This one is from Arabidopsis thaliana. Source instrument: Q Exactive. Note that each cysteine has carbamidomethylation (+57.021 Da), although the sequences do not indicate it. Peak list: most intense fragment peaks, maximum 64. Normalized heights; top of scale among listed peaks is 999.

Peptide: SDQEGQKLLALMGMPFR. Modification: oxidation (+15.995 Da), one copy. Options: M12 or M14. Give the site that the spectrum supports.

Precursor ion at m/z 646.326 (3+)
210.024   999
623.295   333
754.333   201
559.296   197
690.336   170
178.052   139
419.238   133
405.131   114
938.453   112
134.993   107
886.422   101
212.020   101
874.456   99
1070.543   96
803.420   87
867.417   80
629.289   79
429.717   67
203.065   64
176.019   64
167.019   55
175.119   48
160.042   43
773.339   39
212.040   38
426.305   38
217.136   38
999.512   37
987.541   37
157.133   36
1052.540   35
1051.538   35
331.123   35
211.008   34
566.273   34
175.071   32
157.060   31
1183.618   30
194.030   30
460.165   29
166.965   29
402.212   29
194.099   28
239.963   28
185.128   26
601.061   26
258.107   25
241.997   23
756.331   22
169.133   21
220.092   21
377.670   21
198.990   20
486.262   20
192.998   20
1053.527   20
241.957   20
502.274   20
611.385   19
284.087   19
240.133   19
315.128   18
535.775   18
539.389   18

Supporting ion data: y4+ at 566.273 and y5+ at 623.295. Fit: M14, not M12. The modified residue is M14: SDQEGQKLLALMGM[Oxidation]PFR.

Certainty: very strong
Matched peaks: 175.071 is a2+, 175.119 is y1+, 203.065 is b2+, 315.128 is internal-QEG, 331.123 is b3+, 377.670 is y6++, 402.212 is y3-NH3+, 419.238 is y3+, 426.305 is internal-KLLA, 460.165 is b4+, 502.274 is y4-CH4SO+, 535.775 is b10++, 559.296 is y5-CH4SO+, 566.273 is y4+, 623.295 is y5+, 690.336 is y6-CH4SO+, 754.333 is y6+, 773.339 is b7+, 803.420 is y7-CH4SO+, 867.417 is y7+, 874.456 is y8-CH4SO+, 886.422 is b8+, 938.453 is y8+, 987.541 is y9-CH4SO+, 999.512 is b9+, 1051.538 is y9+, 1052.540 is b10-H2O+, 1053.527 is b10-H2O+ isotope, 1070.543 is b10+, 1183.618 is b11+